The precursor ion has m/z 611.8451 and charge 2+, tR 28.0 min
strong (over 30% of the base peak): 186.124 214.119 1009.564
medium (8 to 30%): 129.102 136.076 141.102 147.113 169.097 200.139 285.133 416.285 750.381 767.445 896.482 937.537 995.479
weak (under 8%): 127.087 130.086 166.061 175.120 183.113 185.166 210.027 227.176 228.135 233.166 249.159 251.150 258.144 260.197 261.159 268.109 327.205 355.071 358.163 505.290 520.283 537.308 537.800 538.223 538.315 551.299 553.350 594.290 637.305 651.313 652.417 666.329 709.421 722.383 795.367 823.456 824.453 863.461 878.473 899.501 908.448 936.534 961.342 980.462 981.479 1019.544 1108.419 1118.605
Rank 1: NVLEDVHGVLK
P(correct): 99%
PTMs: none
Elemental formula: C54H91N15O17
Monoisotopic mass: 1221.6717 Da
Error: +3.2 ppm
Share of listed intensity explained: 53%
Precursor neutral mass: 1221.676 Da
Order not fixed by the main ion series: N1-V2, G8-V9
Peak assignments: 129.10 y1-H2O; 130.09 y1-NH3; 147.11 y1; 186.12 a2; 214.12 b2; 260.20 y2; 327.21 b3; 358.16 int. LED; 416.29 y4; 505.29 y9^2; 553.35 y5; 652.42 y6; 767.45 y7; 878.47 y8-H2O; 896.48 y8; 1009.56 y9

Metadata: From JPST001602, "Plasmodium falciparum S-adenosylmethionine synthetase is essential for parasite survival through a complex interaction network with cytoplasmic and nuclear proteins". The sample: organism: Plasmodium falciparum; strain: NF54; extract: streptavidin pull-down of biotinylated proteins; method: nanoLC-MS/MS Orbitrap Exploris 480 DDA positive mode. The protease here was trypsin. Fragmentation was done with HCD.